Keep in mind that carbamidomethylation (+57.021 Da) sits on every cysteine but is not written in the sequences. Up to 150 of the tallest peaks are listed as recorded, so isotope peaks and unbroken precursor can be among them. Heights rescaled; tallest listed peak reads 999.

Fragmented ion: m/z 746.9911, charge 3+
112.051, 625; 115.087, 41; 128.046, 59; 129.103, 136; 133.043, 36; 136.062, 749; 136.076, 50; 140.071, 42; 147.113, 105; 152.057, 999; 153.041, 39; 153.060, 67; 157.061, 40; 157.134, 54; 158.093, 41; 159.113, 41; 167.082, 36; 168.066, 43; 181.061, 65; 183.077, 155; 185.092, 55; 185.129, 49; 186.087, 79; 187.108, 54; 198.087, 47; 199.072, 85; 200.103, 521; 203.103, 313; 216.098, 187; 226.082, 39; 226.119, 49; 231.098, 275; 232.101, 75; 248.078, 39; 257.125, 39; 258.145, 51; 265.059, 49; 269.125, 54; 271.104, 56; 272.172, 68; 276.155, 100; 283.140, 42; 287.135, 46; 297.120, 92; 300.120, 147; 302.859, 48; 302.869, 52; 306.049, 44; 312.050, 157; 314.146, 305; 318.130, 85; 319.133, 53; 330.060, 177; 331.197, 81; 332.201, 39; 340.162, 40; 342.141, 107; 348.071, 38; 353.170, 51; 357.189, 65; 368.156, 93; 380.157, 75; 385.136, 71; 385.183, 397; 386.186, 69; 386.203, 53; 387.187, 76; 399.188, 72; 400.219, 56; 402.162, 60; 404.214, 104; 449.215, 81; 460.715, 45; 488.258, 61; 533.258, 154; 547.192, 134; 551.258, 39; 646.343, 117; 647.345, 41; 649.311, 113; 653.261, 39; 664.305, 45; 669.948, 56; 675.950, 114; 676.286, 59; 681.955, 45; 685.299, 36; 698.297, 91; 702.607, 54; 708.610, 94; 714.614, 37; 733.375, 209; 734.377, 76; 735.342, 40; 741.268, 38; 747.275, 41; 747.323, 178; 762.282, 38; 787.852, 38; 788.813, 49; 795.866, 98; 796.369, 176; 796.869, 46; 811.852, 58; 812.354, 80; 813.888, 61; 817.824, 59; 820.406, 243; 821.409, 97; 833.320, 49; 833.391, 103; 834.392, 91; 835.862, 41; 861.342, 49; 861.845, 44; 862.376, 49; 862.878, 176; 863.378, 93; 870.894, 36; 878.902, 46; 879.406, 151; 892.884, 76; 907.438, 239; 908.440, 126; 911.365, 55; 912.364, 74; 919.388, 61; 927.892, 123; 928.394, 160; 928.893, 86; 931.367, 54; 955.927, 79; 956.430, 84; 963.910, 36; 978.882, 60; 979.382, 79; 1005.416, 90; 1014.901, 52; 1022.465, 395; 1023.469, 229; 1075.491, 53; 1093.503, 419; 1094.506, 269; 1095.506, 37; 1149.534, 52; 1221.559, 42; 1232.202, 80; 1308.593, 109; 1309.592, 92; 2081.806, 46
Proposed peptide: AQNAPS[+79.9663]PGQSQADSSSLEQEK
Probability: 99%
Elemental formula: C86H140N27O41P; Monoisotopic mass: 2237.9438 Da; Error: +3.4 ppm; Bonds covered: 16 of 20; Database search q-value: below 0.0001; From protein: Myotubularin-related protein 5 (SBF1, O95248); Organism: Homo sapiens; Neutral mass: 2237.951 Da; Order not shown by the fragments: A1-Q2, P5-S6, P7-Q9
Peak assignments: 147.113 (y(1)); 276.155 (y(2)); 404.214 (y(3)); 533.258 (y(4)); 646.343 (y(5)); 733.375 (y(6)); 820.406 (y(7)); 907.438 (y(8)); 1022.465 (y(9)); 1093.503 (y(10)); 1221.559 (y(11)); 1308.593 (y(12)); 795.866 (y(15)++); 927.892 (y(17)++); 200.103 (b(2)); 314.146 (b(3)); 385.183 (b(4)); 931.367 (b(9)); 129.103 (y(1)-H2O); 258.145 (y(2)-H2O); 386.203 (y(3)-H2O); 387.187 (y(3)-NH3); 1075.491 (y(10)-H2O); 878.902 (y(17)-H3PO4++); 183.077 (b(2)-NH3); 297.120 (b(3)-NH3); 368.156 (b(4)-NH3); 551.258 (b(6)-H3PO4); 833.391 (b(9)-H3PO4); 357.189 (a(4)); 269.125 (internal SQA-H2O); 283.140 (internal NAP); 287.135 (internal SQA); 402.162 (internal SQAD); 547.192 (internal PS[+79.9663]PGQ); 386.186 (b(4) M+1); 647.345 (y(5) M+1); 734.377 (y(6) M+1); 796.369 (y(15)++ M+1); 796.869 (y(15)++ M+2); 821.409 (y(7) M+1); 834.392 (b(9)-H3PO4 M+1); 908.440 (y(8) M+1); 928.394 (y(17)++ M+1); 928.893 (y(17)++ M+2); 1023.469 (y(9) M+1); 1094.506 (y(10) M+1); 1095.506 (y(10) M+2); 1309.592 (y(12) M+1)

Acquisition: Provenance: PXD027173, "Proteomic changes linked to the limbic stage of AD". Source organism: Homo sapiens. Postmortem brain regions affected in the limbic stage of Alzheimer's disease (Braak III-IV) were compared with control brains by global proteomics, acetylation stoichiometry and phosphoproteomics. The regions are total hippocampus, CA1, entorhinal cortex and perirhinal cortex. Only 7 runs are deposited here, all from Alzheimer's disease tissue, mostly phosphoproteome runs. The proteins underwent trypsin digestion. MS2 spectra: HCD, acquired on Q Exactive HF.